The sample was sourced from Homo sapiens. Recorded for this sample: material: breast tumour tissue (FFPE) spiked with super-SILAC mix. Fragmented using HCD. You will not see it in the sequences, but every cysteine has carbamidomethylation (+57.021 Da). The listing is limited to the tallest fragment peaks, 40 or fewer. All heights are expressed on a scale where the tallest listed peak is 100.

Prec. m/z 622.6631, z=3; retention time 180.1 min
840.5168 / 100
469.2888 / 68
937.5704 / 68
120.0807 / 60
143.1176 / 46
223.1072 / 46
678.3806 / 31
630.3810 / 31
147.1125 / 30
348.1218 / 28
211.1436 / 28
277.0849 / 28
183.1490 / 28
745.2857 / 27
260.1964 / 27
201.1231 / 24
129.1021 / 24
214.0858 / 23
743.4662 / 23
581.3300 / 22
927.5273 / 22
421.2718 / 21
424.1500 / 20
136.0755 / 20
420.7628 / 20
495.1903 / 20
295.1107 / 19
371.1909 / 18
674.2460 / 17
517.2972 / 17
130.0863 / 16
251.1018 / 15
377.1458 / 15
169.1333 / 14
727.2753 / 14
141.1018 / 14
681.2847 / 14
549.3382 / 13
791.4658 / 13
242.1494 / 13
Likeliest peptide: SYFM[Oxidation]EAIAPPLLQELK
Confidence: 0.99
Modified residues: oxidation on M4
Chemical formula: C87H136N18O25S
Calculated mass: 1864.9645 Da
Precursor mass error: +1.6 ppm
Intensity explained: 82%
Protein's organism: Homo sapiens
Neutral mass: 1864.967 Da
Residues whose order the peaks leave open: S1-Y2, F3-E5, I7-A8, Q13-E14
Marked peaks: 120.08: F immonium, 129.10: y1-18, 130.09: y1-17, 136.08: Y immonium, 147.11: y1, 183.15: internal PL-28, 211.14: internal PL, 223.11: a2, 242.15: internal LQ, 251.10: b2, 260.20: y2, 277.08: internal M[Oxidation]E, 295.11: internal FM[Oxidation], 348.12: internal M[Oxidation]EA, 371.19: internal LQE, 420.76: y7(2+), 424.15: internal FM[Oxidation]E, 469.29: y8(2+), 495.19: internal FM[Oxidation]EA, 517.30: y4, 549.34: internal PPLLQ, 581.33: internal PLLQE, 630.38: y5, 674.25: b5, 678.38: internal PPLLQE, 681.28: b6-64, 727.28: b6-18, 743.47: y6, 745.29: b6, 840.52: y7, 937.57: y8